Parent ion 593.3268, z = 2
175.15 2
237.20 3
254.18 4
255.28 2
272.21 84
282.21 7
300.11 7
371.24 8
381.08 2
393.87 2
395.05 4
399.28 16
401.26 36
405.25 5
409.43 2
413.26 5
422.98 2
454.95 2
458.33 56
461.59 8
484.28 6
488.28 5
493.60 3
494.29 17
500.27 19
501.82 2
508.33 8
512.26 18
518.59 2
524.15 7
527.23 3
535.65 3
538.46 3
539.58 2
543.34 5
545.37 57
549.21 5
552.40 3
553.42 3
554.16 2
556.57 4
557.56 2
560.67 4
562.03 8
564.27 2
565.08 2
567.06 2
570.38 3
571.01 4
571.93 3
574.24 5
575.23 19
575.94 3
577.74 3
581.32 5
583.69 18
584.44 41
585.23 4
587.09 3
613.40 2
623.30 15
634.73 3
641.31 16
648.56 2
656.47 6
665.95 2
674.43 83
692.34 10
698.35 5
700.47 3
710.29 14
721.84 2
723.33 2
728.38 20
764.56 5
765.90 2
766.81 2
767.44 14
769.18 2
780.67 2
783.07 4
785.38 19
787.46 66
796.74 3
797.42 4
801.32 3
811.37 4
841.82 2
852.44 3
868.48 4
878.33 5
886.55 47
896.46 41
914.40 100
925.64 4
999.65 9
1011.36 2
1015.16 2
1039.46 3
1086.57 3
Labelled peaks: y1+ 175.15 | y2-H2O+ 254.18 | y2+ or a3+ 272.21 | b3-H2O+ 282.21 | b3+ 300.11 | a4+ 371.24 | b4+ 399.28 | y3+ 401.26 | y4+ 458.33 | b5-H2O+ 494.29 | y9++ 500.27 | b5+ 512.26 | y5-H2O+ 527.23 | y5+ 545.37 | precursor-H2O++ 584.44 | b6-H2O+ 623.30 | b6+ 641.31 | y6+ 674.43 | b7-H2O+ 710.29 | b7+ 728.38 | b8-H2O+ 767.44 | b8+ 785.38 | y7+ 787.46 | y8-H2O+ 868.48 | y8+ 886.55 | b9-H2O+ 896.46 | b9+ 914.40 | y9+ 999.65 | y10+ 1086.57
Match: VSIVLESGEPR 99%
Modified residues: none
Molecular formula: C51H88N14O18
Calculated monoisotopic mass: 1184.6401 Da
Precursor error: -0.9 ppm
Matched intensity: 75%
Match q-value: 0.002
Residues whose order the peaks leave open: none

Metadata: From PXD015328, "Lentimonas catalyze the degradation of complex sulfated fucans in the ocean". Cells harvested mid-exponential, washed, sonicated for soluble proteins; 15 µg separated by SDS-PAGE, lanes cut into ten slices, trypsin in-gel digestion; nanoACQUITY UPLC C18 reversed-phase coupled to LTQ-Orbitrap MS/MS. Proteins were digested with trypsin. Spectra were acquired by CID fragmentation; the instrument was LTQ Orbitrap. Expect fragment mass errors of up to 0.5 m/z.